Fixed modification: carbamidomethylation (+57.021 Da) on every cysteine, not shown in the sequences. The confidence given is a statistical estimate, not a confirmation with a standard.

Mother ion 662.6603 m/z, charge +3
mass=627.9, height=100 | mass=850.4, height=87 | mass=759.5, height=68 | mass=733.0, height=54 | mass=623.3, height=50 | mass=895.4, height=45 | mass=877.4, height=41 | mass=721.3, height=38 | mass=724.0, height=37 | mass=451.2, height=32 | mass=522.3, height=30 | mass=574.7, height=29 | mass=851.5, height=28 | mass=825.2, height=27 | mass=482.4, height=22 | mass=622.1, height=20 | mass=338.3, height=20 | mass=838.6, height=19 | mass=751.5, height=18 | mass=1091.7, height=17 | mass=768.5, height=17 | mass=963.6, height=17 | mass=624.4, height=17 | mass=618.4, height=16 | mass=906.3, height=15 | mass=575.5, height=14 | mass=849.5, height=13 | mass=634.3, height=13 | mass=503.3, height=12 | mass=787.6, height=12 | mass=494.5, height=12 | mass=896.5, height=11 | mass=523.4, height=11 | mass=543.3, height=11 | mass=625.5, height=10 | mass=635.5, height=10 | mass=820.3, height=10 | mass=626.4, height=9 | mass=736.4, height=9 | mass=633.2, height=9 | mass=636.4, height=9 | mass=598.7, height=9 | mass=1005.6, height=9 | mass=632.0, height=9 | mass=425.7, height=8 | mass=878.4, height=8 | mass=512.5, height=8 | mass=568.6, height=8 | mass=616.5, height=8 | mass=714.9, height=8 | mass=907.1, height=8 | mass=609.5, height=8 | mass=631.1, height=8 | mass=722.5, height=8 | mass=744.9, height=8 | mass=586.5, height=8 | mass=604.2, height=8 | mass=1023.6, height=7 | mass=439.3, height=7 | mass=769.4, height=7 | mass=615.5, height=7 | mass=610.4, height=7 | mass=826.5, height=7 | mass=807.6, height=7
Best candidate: [+27.9949]-SPNHGTVELQGSQTALYR (prob. 45%); else SPNHGT[+27.9949]VELQGSQTALYR (prob. 25%); else S[+27.9949]PNHGTVELQGSQTALYR (prob. 10%); else something unlisted (prob. 20%)
These differ only in where the modification sits.
Source protein: Plakophilin 4 (Pkp4, F1M2K6)
Protein positions: 382-399
Measured neutral mass: 1984.959 Da
Assigned peaks (first sequence):
  338.3 y2
  451.2 y3
  522.3 y4
  623.3 y5
  751.5 y6
  838.6 y7
  895.4 y8
  1023.6 y9
  512.5 y9^2+
  622.1 b6
  721.3 b7
  850.4 b8
  425.7 b8^2+
  963.6 b9
  482.4 b9^2+
  1091.7 b10
  574.7 b11^2+
  618.4 b12^2+
  733.0 b14^2+
  768.5 b15^2+
  825.2 b16^2+
  906.3 b17^2+
  820.3 y7-18
  604.2 b6-18
  609.5 b12-18^2+
  724.0 b14-18^2+
  759.5 b15-18^2+
  503.3 b5-18 or y9-18^2+
  523.4 y4 isotope
  624.4 y5 isotope
  722.5 b7 isotope
  851.5 b8 isotope
  896.5 y8 isotope

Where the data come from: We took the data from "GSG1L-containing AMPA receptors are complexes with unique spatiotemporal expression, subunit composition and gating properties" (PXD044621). The sample comes from Rattus norvegicus. Sample details: material: brain membranes; extract: affinity purified protein complexes, in-gel tryptic digest. The proteins underwent trypsin digestion. The experiment used LTQ Orbitrap Elite as its mass spectrometer. Expect fragment mass errors of up to 0.5 m/z.